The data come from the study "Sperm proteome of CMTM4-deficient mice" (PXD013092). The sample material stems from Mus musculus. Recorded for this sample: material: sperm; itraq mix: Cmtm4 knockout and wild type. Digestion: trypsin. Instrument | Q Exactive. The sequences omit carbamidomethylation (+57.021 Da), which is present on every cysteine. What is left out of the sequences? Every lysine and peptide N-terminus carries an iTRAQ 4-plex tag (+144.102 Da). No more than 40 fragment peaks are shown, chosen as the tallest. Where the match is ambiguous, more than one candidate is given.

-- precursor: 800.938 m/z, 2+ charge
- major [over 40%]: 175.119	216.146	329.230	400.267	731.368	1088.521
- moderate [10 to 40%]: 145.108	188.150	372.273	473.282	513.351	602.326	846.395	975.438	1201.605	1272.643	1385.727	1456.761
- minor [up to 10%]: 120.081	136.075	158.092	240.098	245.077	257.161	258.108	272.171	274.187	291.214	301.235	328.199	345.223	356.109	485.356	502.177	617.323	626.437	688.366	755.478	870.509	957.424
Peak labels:
400.267  b_3
1088.521  y_9
731.368  y_6
329.230  b_2
216.146  b_1
175.119  y_1
1201.605  y_10
975.438  y_8
1272.643  y_11
513.351  b_4
846.395  y_7
1385.727  y_12
145.108  whole tag
188.150  a_1
473.282  y_4
602.326  y_5
372.273  a_3
301.235  a_2
485.356  a_4
626.437  b_5
870.509  b_7
158.092  y_1-NH3
245.077  ED internal
345.223  y_3
240.098  EQ-H2O internal
328.199  y_3-NH3
957.424  y_8-H2O
257.161  y_2-NH3
274.187  y_2
258.108  EQ internal
502.177  DEEQ internal
755.478  b_6
Plausible peptides:
* ALALLEDEEQAVR (almost certain)
Modified residues: only the fixed ones
Formula: C66[13C]3H117N18[15N]O24
Calculated monoisotopic mass: 1599.8590 Da
Matched intensity: 90%
Backbone bonds with an ion: 12 of 12
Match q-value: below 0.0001
Measured neutral mass: 1599.861 Da